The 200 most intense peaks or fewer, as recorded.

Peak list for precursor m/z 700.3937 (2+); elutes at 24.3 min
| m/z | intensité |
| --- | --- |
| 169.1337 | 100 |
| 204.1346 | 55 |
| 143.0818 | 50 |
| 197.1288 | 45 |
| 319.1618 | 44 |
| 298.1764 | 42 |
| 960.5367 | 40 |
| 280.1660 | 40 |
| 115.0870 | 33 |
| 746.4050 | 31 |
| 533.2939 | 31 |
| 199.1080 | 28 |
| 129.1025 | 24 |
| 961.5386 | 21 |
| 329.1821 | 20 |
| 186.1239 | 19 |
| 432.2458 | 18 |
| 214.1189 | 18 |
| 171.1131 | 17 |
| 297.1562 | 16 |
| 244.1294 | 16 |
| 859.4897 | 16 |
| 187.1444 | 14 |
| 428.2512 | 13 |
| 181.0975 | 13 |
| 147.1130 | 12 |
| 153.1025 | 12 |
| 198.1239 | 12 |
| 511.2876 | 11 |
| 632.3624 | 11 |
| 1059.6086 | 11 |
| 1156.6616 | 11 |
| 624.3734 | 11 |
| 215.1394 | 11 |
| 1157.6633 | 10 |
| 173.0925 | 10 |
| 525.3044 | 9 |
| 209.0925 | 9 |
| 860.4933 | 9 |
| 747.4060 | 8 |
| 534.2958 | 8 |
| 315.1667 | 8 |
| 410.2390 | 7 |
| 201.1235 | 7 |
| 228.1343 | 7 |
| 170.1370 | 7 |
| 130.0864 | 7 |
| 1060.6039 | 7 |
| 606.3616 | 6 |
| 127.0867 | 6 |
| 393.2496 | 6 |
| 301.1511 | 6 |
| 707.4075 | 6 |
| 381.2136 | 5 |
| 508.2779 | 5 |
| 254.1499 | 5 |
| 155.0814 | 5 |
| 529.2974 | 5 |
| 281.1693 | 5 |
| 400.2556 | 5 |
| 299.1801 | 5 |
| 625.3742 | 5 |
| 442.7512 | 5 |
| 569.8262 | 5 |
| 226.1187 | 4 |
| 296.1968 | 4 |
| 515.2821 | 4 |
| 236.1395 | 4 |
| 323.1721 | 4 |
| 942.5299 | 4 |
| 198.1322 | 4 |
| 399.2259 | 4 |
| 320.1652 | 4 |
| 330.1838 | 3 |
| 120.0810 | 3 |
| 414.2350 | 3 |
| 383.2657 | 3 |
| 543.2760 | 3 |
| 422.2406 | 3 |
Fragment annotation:
115.0870 a2
129.1025 y1-H2O
130.0864 y1-NH3
143.0818 b2
147.1130 y1
155.0814 int. AT-H2O
169.1337 int. PV-CO
170.1370 int. PV-CO isotope
171.1131 int. TP-CO
173.0925 int. AT
181.0975 int. TP-H2O
186.1239 y2-H2O
187.1444 int. TI-CO
197.1288 int. PV
198.1322 int. PV isotope
199.1080 int. TP
201.1235 int. VT
204.1346 y2
214.1189 int. NV
215.1394 int. TI
226.1187 b3-H2O
228.1343 int. IN
244.1294 b3
280.1660 int. TPV-H2O
281.1693 int. TPV-H2O isotope
297.1562 int. NVT-H2O
298.1764 int. TPV
299.1801 int. TPV isotope
301.1511 y3-H2O
315.1667 int. NVT
319.1618 y3
320.1652 y3 isotope
323.1721 b4-H2O
329.1821 int. TIN
330.1838 int. TIN isotope
399.2259 int. TPVT
414.2350 y4-H2O
422.2406 b5-H2O
428.2512 int. VTIN
432.2458 y4
515.2821 y5-H2O
525.3044 int. PVTIN
533.2939 y5
534.2958 y5 isotope
569.8262 y11-H2O^2
624.3734 int. PVTINV
625.3742 int. PVTINV isotope
632.3624 y6
746.4050 y7
747.4060 y7 isotope
859.4897 y8
860.4933 y8 isotope
942.5299 y9-H2O
960.5367 y9
961.5386 y9 isotope
1059.6086 y10
1060.6039 y10 isotope
1156.6616 y11
1157.6633 y11 isotope
Best hit: AATPVTINVTIN(deam)GK (secure, 99%)
Molecular formula: C61H106N16O21
Calculated mass: 1398.7718 Da
Precursor error: +0.7 ppm
Bond coverage: 12 of 13
Residues whose order the peaks leave open: none

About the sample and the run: The proteins underwent trypsin digestion. Which instrument? Q Exactive.